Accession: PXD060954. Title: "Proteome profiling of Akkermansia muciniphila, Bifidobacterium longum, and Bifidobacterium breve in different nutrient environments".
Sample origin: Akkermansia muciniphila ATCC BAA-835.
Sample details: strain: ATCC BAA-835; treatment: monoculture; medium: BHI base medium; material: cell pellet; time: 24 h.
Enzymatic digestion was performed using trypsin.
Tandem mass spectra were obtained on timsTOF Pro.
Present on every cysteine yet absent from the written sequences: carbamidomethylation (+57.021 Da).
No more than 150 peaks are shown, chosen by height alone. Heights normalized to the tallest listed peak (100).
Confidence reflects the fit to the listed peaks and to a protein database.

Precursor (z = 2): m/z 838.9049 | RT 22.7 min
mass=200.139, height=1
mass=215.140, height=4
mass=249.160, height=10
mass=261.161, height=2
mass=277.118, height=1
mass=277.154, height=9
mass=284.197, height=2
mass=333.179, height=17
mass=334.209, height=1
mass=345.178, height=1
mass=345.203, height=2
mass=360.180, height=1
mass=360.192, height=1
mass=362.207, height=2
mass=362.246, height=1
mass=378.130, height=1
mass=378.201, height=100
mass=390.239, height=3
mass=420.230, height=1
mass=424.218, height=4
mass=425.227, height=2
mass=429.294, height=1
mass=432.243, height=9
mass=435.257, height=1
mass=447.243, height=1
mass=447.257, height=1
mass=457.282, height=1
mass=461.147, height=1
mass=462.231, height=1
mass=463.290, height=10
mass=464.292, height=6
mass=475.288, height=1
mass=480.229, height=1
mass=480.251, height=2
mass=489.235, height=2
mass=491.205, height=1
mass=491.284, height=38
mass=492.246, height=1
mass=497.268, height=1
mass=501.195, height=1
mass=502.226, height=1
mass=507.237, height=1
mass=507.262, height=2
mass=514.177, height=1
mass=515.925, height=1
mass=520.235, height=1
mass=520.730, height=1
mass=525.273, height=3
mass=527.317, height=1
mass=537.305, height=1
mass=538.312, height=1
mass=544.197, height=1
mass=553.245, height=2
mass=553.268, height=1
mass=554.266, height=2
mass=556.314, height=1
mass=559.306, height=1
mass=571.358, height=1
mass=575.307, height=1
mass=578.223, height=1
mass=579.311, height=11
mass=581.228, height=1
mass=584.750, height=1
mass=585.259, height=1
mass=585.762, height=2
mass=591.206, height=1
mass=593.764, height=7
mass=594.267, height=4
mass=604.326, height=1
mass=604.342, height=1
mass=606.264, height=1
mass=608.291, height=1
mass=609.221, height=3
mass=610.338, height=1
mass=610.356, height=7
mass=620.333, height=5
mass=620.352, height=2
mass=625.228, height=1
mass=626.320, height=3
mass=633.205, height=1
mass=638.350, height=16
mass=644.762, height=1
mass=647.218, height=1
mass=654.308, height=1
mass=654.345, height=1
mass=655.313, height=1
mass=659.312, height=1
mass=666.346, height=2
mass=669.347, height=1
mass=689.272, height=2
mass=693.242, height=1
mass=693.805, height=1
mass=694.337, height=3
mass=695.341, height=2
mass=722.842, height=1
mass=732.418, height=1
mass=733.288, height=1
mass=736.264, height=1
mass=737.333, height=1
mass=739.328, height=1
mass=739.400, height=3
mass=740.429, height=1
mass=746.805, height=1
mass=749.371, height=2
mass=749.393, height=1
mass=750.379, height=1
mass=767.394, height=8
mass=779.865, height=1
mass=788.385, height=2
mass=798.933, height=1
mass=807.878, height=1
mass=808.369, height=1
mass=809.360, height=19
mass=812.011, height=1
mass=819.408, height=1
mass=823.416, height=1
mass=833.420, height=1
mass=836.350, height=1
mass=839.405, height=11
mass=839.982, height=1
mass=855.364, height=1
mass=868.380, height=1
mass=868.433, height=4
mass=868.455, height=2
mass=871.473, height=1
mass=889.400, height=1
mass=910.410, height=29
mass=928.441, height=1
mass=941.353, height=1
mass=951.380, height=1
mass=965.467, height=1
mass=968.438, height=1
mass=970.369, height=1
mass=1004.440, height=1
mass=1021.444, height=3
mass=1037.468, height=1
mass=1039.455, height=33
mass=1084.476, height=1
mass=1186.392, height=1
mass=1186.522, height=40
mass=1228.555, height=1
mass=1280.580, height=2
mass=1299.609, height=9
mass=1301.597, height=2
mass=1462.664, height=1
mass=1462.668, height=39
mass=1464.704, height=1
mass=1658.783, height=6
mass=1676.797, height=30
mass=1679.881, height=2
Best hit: TLYIFETDDFVDAK 0.99
Mods: none
Precursor mass error: -1.7 ppm
Explained intensity: 77%
Bonds covered: 11 of 13
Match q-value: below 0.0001
Protein: Tetratricopeptide repeat protein (Amuc_0543, B2UP11)
Protein positions: 71-84
Observed mass: 1675.795 Da
Residues the ladder does not order: D12-K14
What each peak is: y(2)-18 at 200.139, b(2) at 215.140, LY-28 internal at 249.160, IF internal at 261.161, FE internal at 277.118, LY internal at 277.154, y(3) at 333.179, b(3)-18 at 360.192, DDF internal at 378.130, b(3) at 378.201, LYI internal at 390.239, YIF internal at 424.218, y(4) at 432.243, ETDD internal at 461.147, a(4) at 463.290, a(4) 13C at 464.292, b(4) at 491.284, y(9)^2 at 520.235, LYIF internal at 537.305, YIFE internal at 553.268, y(5) at 579.311, y(10)^2 at 593.764, y(10)^2 13C at 594.267, a(5) at 610.356, b(5) at 638.350, y(6) at 694.337, y(6) 13C at 695.341, a(6) at 739.400, b(6) at 767.394, y(13)-17^2 at 779.865, y(13)^2 at 788.385, y(7) at 809.360, b(7) at 868.433, y(8) at 910.410, b(8)-18 at 965.467, y(9)-18 at 1021.444, y(9) at 1039.455, y(10) at 1186.522, y(11) at 1299.609, y(12) at 1462.668, prec at 1676.797